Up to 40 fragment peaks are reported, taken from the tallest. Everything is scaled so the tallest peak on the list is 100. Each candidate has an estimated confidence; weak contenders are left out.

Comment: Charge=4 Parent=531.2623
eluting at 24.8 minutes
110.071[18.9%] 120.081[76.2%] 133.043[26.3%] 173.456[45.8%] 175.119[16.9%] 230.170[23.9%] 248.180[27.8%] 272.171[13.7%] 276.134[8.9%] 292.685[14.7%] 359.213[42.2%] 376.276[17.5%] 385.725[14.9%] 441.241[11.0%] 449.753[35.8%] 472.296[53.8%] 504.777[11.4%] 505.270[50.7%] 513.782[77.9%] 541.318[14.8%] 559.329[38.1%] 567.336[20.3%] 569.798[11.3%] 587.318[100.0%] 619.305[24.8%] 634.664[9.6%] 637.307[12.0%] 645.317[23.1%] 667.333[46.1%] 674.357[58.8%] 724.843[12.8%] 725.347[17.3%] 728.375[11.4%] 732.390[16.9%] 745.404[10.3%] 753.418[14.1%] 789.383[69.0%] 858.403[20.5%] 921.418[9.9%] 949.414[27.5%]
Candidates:
  (tmt)-ELSDDC(cam)FQQWGVRPR	confident, 99%
PTMs: a TMT 6/10/11-plex tag on the N-terminus and carbamidomethylation on C6
Chemical formula: C89[13C]4H141N26[15N]O28S
Monoisotopic mass: 2121.0265 Da
Precursor mass error: -3.0 ppm
Bond coverage: 12 of 14
Species: Homo sapiens
Residues whose order the peaks leave open: G11-R13
Assignments: 175.119 y1 +R; 272.171 y2 +P; 292.685 y5²⁺ +GVR; 385.725 y6²⁺ +W; 449.753 y7²⁺ +Q; 513.782 y8²⁺ +Q; 587.318 y9²⁺ +F; 667.333 y10²⁺ +C(cam); 724.843 y11²⁺ +D; 359.213 b1 +(tmt)-E; 472.296 b2 +L; 559.329 b3 +S; 674.357 b4 +D; 789.383 b5 +D; 949.414 b6 +C(cam); 567.336 y5-NH3; 753.418 y6-NH3; 441.241 y7-NH3²⁺; 505.270 y8-NH3²⁺; 541.318 b3-H2O; 921.418 a6; 276.134 int(FQ); 120.081 F immonium; 133.043 C(cam) immonium; 230.170 tag ion; 725.347 y11²⁺ M+1

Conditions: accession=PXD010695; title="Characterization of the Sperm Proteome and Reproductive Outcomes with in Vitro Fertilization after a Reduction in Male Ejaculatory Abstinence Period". Organism of origin: Homo sapiens. The proteins were cleaved with trypsin. The peptide ions were fragmented by HCD; the mass spectrometer was Orbitrap Fusion.